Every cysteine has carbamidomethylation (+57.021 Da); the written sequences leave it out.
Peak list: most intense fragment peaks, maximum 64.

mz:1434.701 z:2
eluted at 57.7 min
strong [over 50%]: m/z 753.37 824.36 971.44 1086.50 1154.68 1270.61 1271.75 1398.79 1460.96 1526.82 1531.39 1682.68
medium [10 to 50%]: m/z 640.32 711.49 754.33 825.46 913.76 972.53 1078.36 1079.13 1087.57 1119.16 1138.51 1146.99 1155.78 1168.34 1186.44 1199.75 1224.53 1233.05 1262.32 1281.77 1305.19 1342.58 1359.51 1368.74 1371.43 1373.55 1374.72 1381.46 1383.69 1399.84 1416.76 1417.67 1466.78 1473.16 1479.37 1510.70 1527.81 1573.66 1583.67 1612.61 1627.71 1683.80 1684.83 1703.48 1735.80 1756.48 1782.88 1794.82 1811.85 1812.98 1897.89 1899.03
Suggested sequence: VGGISEADISEQGVQQALDFALSEYNK
Conf.: fairly high
Other candidates: none close
Mods: none
Monoisotopic mass: 2867.3825 Da
Matched intensity: 40%
Backbone bonds with an ion: 9 of 26
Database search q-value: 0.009
Precursor neutral mass: 2867.387 Da
Order taken from the database: V1-Q12, G13-V14, A17-L18, S23-K27
Matched peaks:
y5+: 640.32
y6+: 753.37
y7+: 824.36
y7+ M+1: 825.46
y8+: 971.44
y8+ M+1: 972.53
y9+: 1086.50
y9+ M+1: 1087.57
y20-H2O++: 1119.16
b12+: 1186.44
y11+: 1270.61
y11+ M+1: 1271.75
b14+: 1342.58
y12+: 1398.79
y12+ M+1: 1399.84
y13+: 1526.82
y13+ M+1: 1527.81
y15+: 1682.68
y15+ M+1: 1683.80
b18+: 1782.88
b19+: 1897.89
b19+ M+1: 1899.03

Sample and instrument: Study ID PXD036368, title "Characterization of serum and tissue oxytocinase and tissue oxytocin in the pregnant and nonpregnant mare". This sample is of Equus caballus origin. Proteins were subjected to digestion with trypsin. Spectra were acquired on Orbitrap Fusion. Low-resolution MS/MS; allow 0.5 m/z on fragment masses.